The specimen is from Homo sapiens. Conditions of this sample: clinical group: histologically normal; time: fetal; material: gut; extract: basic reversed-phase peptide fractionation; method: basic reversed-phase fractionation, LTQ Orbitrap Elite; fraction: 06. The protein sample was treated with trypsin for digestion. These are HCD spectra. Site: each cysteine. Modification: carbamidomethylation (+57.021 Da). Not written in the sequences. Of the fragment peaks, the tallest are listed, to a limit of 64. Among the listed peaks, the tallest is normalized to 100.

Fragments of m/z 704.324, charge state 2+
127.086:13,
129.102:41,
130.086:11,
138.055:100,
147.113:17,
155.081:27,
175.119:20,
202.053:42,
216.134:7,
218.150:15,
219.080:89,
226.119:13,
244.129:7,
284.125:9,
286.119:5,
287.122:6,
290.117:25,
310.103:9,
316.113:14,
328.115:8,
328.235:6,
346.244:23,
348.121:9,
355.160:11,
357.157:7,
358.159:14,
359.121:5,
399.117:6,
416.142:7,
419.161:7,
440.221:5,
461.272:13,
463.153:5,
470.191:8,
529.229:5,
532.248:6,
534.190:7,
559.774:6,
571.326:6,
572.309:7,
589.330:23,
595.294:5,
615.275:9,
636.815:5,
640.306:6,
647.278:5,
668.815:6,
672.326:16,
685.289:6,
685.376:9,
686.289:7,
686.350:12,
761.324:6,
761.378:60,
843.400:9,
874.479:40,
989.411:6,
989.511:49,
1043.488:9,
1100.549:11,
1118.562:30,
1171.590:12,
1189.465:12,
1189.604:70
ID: AM[+15.9949]AEDLGDQDKAK, very high, 99%
Mods: oxidation on M2; Formula: C56H94N16O24S; Calculated monoisotopic mass: 1406.6348 Da; Backbone bonds with an ion: 11 of 12; Protein's organism: Homo sapiens; Measured neutral mass: 1406.633 Da; Order not shown by the fragments: G7-D8
Ions assigned: 147.11 is y1+; 218.15 is y2+; 346.24 is y3+; 461.27 is y4+; 589.33 is y5+; 761.38 is y7+; 874.48 is y8+; 559.77 is y10++; 595.29 is y11++; 668.82 is y12++; 219.08 is b2+; 290.12 is b3+; 419.16 is b4+; 534.19 is b5+; 647.28 is b6+; 129.10 is y1-H2O+; 130.09 is y1-NH3+; 328.24 is y3-H2O+; 571.33 is y5-H2O+; 572.31 is y5-NH3+; 686.35 is y6-H2O+; 155.08 is b2-CH4SO+; 226.12 is b3-CH4SO+; 355.16 is b4-CH4SO+; 470.19 is b5-CH4SO+; 686.29 is b7-H2O+; 672.33 is precursor-CH4SO++; 316.11 is internal AED; 348.12 is internal M[+15.9949]AE; 358.16 is internal EDL; 359.12 is internal DQD; 416.14 is internal GDQD; 463.15 is internal M[+15.9949]AED